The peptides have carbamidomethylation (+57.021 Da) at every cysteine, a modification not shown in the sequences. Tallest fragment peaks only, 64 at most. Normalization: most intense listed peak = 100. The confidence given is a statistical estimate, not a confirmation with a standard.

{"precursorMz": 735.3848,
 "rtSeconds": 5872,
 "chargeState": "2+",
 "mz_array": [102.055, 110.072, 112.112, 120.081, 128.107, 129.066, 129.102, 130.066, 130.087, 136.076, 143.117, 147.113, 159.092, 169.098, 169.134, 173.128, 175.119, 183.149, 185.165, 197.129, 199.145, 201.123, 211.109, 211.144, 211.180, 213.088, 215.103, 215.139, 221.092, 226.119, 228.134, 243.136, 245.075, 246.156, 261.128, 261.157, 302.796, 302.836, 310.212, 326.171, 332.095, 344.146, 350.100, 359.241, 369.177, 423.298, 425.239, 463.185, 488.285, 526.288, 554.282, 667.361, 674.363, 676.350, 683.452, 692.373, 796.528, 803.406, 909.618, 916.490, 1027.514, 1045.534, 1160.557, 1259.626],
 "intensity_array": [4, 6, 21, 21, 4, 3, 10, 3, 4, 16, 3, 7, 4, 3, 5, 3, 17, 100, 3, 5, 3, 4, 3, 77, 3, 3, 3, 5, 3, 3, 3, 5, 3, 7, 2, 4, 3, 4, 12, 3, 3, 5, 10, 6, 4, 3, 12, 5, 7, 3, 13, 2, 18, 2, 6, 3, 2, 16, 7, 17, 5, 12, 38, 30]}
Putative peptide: (+26)-ALVDELEWEIAR
Probability correct: 85%
Monoisotopic mass: 1468.7562 Da; Precursor mass error: -0.8 ppm; Matched intensity: 67%; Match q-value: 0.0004; Source protein: Protein canopy homolog 2 (Cnpy2, Q9QXT0); Protein positions: 33-44; Organism: Mus musculus; Stretches of unproven order: A1-L2
Peaks accounted for: 175.119 y1; 246.156 y2; 359.241 y3; 488.285 y4; 674.363 y5; 803.406 y6; 916.490 y7; 1045.534 y8; 1160.557 y9; 1259.626 y10; 211.144 b2; 310.212 b3; 425.239 b4; 554.282 b5; 667.361 b6; 1027.514 y8-H2O; 183.149 a2; 526.288 a5; 215.103 internal VD; 215.139 internal EL-CO; 243.136 internal EL; 245.075 internal DE; 344.146 internal VDE; 102.055 Imm-E; 159.092 Imm-W

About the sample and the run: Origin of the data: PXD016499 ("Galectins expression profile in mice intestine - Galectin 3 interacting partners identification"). The sample was obtained from Mus musculus. The study asks whether glycolipid- and galectin-driven (GL-Lect) endocytosis operates in mouse intestinal enterocytes. Galectins in jejunum enterocyte lysates were enriched with lactose beads and identified by MS. His-tagged galectin-3 bound to jejunum (versus PBS alone) was pulled down with Ni-NTA to identify its binding partners. Sample details: strain: C57BL/6; material: jejunum enterocytes. Protease: trypsin. Precursor fragmentation: HCD.